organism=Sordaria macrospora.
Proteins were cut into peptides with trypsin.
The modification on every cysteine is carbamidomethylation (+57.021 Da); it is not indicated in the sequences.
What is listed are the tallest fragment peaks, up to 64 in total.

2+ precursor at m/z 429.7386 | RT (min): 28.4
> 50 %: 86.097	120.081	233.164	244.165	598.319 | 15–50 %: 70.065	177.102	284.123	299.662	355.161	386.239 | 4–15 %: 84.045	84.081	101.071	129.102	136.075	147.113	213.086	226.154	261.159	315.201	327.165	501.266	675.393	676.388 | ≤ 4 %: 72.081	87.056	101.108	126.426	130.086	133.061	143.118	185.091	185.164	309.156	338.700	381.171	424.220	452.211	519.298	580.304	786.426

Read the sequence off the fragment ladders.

Neutral mass 857.463 Da (precursor m/z 429.7386, 2+).

y series | from C-terminus | start H2O + H+ (19.018):
y1 147.113: +128.095 = K
y2 244.165: +97.052 = P
y3 315.201: +71.036 = A
y4 386.239: +71.038 = A
y5 501.266: +115.027 = D
y6 598.319: +97.053 = P
MH+ - last y ion: 260.15 = possibly F + L/I

Putting the steps together: <gap 260.15>PDAAPK. This is not a full sequence.

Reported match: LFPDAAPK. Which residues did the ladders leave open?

- LF: calculated 260.152, observed 260.15
Its calculated mass is 857.465 Da, and the precursor gives 857.463.

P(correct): 0.99
Fragment assignments: 120.081 -> F immonium, 233.164 -> a2, 86.097 -> L/I immonium, 598.319 -> y6, 244.165 -> y2, 299.662 -> y6^2, 70.065 -> P immonium, 355.161 -> internal PDAA, 386.239 -> y4, 284.123 -> internal PDA, 501.266 -> y5, 129.102 -> y1-18, 261.159 -> b2, 226.154 -> y2-18, 84.081 -> K-17 immonium, 315.201 -> y3, 147.113 -> y1, 213.086 -> internal PD, 130.086 -> y1-17, 452.211 -> internal PDAAP, 580.304 -> y6-18, 185.091 -> internal PD-28, 101.108 -> K immonium